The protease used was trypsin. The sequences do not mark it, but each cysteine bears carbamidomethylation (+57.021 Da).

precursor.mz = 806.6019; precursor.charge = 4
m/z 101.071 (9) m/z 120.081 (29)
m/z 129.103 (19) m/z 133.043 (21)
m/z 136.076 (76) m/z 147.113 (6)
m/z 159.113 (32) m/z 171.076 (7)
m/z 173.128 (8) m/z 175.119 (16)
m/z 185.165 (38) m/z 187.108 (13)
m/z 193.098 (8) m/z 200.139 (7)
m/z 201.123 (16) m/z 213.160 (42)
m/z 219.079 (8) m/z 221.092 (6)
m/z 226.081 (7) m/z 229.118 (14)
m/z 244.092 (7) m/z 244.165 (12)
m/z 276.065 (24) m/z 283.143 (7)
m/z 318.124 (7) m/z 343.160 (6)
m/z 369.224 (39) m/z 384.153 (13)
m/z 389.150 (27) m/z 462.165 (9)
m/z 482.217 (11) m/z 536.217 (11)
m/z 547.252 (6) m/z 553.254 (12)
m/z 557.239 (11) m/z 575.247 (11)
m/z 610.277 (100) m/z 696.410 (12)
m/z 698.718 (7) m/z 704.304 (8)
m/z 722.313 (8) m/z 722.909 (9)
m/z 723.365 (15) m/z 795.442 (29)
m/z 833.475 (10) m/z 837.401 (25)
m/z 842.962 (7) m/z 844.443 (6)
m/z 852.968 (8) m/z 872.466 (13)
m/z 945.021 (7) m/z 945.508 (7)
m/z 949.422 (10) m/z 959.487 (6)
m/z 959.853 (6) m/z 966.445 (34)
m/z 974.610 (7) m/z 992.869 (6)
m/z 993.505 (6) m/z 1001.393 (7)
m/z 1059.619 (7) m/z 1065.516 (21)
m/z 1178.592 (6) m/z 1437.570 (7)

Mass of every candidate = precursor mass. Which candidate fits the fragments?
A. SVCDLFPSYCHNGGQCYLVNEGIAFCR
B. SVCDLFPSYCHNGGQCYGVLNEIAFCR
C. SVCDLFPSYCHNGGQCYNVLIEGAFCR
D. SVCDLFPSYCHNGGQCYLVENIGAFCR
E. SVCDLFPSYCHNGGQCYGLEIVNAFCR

Answer: D

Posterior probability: 99%
Fragment assignments: y5 = 610.277, Imm-Y = 136.076, int(LV) = 213.160, int(LV-CO) = 185.165, y8 = 966.445, a2 = 159.113, Imm-F = 120.081, int(CDL) = 389.150, y7 = 837.401, int(CD) = 276.065, Imm-C(cam) = 133.043, y9 = 1065.516, y1 = 175.119, int(DL-CO) = 201.123, y6 = 723.365, int(DL) = 229.118, b2 = 187.108, y4 = 553.254, b5 = 575.247, y3 = 482.217, int(CDLF) = 536.217, b5-H2O = 557.239, y8-NH3 = 949.422, b4 = 462.165, Imm-Q = 101.071, b6 = 722.313, b6-H2O = 704.304, int(EN-H2O) = 226.081, int(EN) = 244.092, y2-NH3 = 318.124, y10 = 1178.592, a5 = 547.252, int(VEN) = 343.160